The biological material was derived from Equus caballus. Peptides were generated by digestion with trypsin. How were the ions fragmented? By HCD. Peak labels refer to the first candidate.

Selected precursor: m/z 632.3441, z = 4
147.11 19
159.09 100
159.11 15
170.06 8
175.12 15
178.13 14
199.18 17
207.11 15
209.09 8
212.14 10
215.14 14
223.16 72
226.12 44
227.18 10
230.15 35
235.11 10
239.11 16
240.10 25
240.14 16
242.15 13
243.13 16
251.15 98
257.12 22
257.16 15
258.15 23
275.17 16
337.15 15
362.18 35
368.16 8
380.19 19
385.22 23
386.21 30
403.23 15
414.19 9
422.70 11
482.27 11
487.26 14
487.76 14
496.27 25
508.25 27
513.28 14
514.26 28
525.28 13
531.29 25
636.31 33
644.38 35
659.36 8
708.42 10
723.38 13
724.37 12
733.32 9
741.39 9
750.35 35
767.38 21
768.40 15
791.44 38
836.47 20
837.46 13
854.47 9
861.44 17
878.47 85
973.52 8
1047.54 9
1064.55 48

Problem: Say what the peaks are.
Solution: 147.11 y1 | 159.09 imm(W) | 199.18 int(IL-28) | 207.11 int(SF-28) | 212.14 int(TK-18) | 223.16 a2 | 227.18 int(IL) | 230.15 int(TK) | 235.11 int(SF) | 242.15 int(LQ) | 251.15 b2 | 257.12 int(QQ) | 257.16 y2-18 | 258.15 y2-17 | 275.17 y2 | 362.18 b3-18 | 380.19 b3 | 385.22 y3-18 | 386.21 y3-17 | 403.23 y3 | 487.26 b8-18^2 | 487.76 b8-17^2 | 496.27 b8^2 | 508.25 b4 | 514.26 y4-17 | 531.29 y4 | 636.31 b5 | 644.38 y5 | 750.35 b6 | 791.44 y6 | 878.47 y7 | 973.52 b8-18 | 1064.55 y8

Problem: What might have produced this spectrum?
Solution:
* HLEQQNKILETKWSFLQQQK 99%

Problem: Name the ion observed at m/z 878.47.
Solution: m/z 878.47 is labelled y7, which refers to the last 7 residues (SFLQQQK), charge 1+.